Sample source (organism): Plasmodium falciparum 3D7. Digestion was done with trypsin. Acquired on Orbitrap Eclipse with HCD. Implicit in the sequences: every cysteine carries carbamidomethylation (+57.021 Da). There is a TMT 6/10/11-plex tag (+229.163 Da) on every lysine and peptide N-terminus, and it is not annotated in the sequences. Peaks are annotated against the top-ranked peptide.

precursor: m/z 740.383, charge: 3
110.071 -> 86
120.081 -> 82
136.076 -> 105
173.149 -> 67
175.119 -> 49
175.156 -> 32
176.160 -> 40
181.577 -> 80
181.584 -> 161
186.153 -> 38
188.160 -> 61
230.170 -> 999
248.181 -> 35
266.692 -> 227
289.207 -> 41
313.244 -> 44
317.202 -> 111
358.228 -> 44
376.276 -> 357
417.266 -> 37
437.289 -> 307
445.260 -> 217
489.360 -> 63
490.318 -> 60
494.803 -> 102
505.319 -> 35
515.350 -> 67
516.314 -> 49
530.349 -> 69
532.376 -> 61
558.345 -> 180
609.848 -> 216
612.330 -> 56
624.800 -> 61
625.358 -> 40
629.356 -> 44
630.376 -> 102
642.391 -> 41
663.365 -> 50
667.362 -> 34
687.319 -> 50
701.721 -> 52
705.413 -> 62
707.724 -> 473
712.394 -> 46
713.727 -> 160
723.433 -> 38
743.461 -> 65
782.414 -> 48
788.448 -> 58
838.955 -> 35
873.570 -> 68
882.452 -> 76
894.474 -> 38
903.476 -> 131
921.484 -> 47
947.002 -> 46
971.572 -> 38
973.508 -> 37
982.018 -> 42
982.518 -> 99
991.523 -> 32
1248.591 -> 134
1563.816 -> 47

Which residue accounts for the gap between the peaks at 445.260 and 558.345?
Between the peaks lies a gap of 113.085, matching leucine or isoleucine (L/I), for which the residue mass is 113.084.

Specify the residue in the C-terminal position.
Lysine, written K.

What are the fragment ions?
376.276,y1
532.376,y2
266.692,y2 2+
873.570,y5
437.289,y5 2+
494.803,y6 2+
609.848,y8 2+
667.362,y9 2+
317.202,b1
445.260,b2
558.345,b3
705.413,b4
515.350,y2-NH3
630.376,y3-NH3
743.461,y4-NH3
971.572,y6-NH3
1563.816,y11-H3PO4
782.414,y11-H3PO4 2+
838.955,y12-H3PO4 2+
788.448,b5-H3PO4
903.476,b6-H3PO4
1248.591,b9-H3PO4
289.207,a1
417.266,a2
530.349,a3
707.724,precursor-H3PO4 3+
120.081,immonium F
230.170,whole tag

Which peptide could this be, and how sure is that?
1) SQLFT[Phospho]DTEDLLDRK (99%)